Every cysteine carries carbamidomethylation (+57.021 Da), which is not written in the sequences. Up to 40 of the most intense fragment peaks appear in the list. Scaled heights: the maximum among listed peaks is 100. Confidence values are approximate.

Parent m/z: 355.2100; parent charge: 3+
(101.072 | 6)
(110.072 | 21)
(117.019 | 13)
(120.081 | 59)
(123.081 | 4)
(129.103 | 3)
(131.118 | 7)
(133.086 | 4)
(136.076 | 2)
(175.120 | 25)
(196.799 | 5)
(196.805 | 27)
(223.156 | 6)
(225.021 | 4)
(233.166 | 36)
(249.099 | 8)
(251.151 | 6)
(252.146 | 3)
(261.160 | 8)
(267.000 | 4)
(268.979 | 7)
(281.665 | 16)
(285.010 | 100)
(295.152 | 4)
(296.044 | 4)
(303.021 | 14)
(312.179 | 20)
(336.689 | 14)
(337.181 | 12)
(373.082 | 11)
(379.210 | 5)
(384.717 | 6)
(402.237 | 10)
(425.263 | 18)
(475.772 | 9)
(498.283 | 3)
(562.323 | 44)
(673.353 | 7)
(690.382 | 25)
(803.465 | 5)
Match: LFLQHIHR [strong, 90%]
Elemental formula: C50H78N16O10
Intensity explained: 59%
Bonds covered: 7 of 7
Protein match: Rho GTPase-activating protein 35 (ARHGAP35, Q9NRY4)
Measured neutral mass: 1062.608 Da
Residues the ladder does not order: none
Marked peaks: F immonium at 120.081, y4 at 562.323, a2 at 233.166, y5 at 690.382, y1 at 175.120, H immonium at 110.072, y2 at 312.179, y3 at 425.263, y4(2+) at 281.665, y5-17(2+) at 337.181, y6(2+) at 402.237, y7(2+) at 475.772, b2 at 261.160, y5-17 at 673.353, Q immonium at 101.072, int(HI-28) at 223.156, int(HI) at 251.151, int(LQH) at 379.210, y6 at 803.465, y2-17 at 295.152

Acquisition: The sample derives from Homo sapiens. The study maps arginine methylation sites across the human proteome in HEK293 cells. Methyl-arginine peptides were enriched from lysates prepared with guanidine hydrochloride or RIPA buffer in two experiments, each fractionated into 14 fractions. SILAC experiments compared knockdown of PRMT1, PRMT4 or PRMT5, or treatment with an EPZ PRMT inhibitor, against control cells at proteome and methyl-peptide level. The sample: strain: HEK293; material: cells; fraction: 13. The proteins underwent trypsin digestion. Fragmentation was carried out by HCD.